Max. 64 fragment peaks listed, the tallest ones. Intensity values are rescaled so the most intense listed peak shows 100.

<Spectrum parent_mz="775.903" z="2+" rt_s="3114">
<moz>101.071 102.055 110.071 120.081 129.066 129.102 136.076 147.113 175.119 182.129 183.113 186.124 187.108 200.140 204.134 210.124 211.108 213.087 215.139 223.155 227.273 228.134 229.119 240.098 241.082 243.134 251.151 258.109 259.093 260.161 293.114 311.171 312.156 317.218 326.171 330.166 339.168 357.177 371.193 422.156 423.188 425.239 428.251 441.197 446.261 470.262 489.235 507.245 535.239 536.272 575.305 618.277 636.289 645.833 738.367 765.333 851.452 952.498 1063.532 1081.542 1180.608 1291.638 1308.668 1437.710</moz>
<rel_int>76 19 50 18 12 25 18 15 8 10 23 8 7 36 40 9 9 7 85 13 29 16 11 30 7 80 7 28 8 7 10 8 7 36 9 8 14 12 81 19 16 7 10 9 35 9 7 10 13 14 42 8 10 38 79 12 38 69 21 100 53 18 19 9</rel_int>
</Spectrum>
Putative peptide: IEQVETLYEELGK [firm]
Molecular formula: C69H111N15O25; Monoisotopic mass: 1549.7876 Da; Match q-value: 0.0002; Neutral mass: 1549.791 Da; Peptide ends: one end was not made by the enzyme
Peak identities:
  101.07 imm(Q)
  102.06 imm(E)
  129.10 y(1)-H2O
  136.08 imm(Y)
  147.11 y(1)
  186.12 y(2)-H2O
  187.11 y(2)-NH3
  200.14 int(QV-CO)
  204.13 y(2)
  211.11 int(VE-H2O)
  215.14 a(2)
  228.13 int(QV)
  229.12 int(VE)
  240.10 int(EQ-H2O)
  241.08 int(EE-H2O)
  243.13 b(2)
  258.11 int(EQ)
  259.09 int(EE)
  293.11 int(YE)
  312.16 int(VET-H2O)
  317.22 y(3)
  330.17 int(VET)
  339.17 int(EQV-H2O)
  357.18 int(EQV)
  371.19 b(3)
  422.16 int(YEE)
  428.25 y(4)-H2O
  446.26 y(4)
  470.26 b(4)
  507.25 int(ETLY)
  535.24 int(LYEE)
  575.31 y(5)
  645.83 y(11)-H2O++
  738.37 y(6)
  851.45 y(7)
  952.50 y(8)
  1063.53 y(9)-H2O
  1081.54 y(9)
  1180.61 y(10)
  1291.64 y(11)-NH3
  1308.67 y(11)
  1437.71 y(12)

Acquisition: Proteins were subjected to digestion with trypsin. Fragmentation technique: HCD.